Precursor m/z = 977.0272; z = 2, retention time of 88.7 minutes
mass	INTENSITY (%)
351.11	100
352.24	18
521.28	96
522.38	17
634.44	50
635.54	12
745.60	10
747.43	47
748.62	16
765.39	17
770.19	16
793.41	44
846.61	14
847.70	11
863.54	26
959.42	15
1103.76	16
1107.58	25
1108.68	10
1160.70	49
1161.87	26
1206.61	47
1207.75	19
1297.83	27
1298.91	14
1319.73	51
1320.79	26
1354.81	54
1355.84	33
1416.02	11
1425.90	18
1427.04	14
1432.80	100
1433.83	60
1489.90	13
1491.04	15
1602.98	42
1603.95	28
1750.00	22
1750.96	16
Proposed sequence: no reliable match
Observed mass: 1952.040 Da

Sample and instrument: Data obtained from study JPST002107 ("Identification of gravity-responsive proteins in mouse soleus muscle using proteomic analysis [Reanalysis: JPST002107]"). The analysed material came from Mus musculus. Experimental condition: strain: C57BL/6J; material: soleus muscle; treatment: spaceflight. Peptides were produced with trypsin as the protease. Acquisition was done on LTQ Orbitrap Elite. Expect fragment mass errors of up to 0.5 m/z.